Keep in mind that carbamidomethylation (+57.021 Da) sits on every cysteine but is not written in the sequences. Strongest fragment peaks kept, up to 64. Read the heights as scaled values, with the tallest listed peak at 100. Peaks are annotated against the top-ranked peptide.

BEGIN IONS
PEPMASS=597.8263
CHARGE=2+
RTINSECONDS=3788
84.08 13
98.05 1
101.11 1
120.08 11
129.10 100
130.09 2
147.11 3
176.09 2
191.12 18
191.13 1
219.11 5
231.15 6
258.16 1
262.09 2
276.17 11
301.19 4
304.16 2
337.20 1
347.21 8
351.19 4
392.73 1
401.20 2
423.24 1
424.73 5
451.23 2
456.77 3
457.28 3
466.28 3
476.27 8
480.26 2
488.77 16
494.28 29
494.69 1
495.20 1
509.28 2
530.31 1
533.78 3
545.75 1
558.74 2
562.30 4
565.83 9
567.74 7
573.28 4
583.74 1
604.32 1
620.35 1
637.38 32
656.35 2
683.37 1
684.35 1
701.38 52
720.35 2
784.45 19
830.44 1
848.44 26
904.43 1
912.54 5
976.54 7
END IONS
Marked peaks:
- y1-H2O, 129.10
- y6, 701.38
- y6-CH4SO, 637.38
- b4, 494.28
- y7, 848.44
- y7-CH4SO, 784.45
- a2, 191.12
- y8²⁺, 488.77
- K-NH3 immonium, 84.08
- FK internal, 276.17
- F immonium, 120.08
- parent-CH4SO²⁺, 565.83
- b3, 347.21
- b4-H2O, 476.27
- y8, 976.54
- y7²⁺, 424.73
- b2, 219.11
- y8-CH4SO, 912.54
- y6²⁺, 351.19
- y3, 301.19
- y9²⁺, 562.30
- y8-CH4SO²⁺, 456.77
- a4, 466.28
- y1, 147.11
- y4, 457.28
- b6-H2O, 720.35
- y8-NH3²⁺, 480.26
- PM[+15.9949]R internal, 401.20
- y1-NH3, 130.09
- FKF internal, 423.24
- y7-CH4SO²⁺, 392.73
- y5, 604.32
- y9-CH4SO²⁺, 530.31
- y6-NH3, 684.35
- K immonium, 101.11
First choice: AFKFPM[+15.9949]RPGK
Confidence in the match: high
PTMs: oxidation on M6
Chemical formula: C56H87N15O12S
Backbone bonds with an ion: 8 of 9
Order not fixed by the main ion series: P8-G9

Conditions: The biological source of the sample is Arabidopsis thaliana. SDS-PAGE band excised, reduced (DTT), alkylated (iodoacetamide), in-gel trypsin digest; nanoLC C18 (Easy-nLC 1000) coupled to Q Exactive Plus, positive mode, DDA top10 HCD. The proteins underwent trypsin digestion.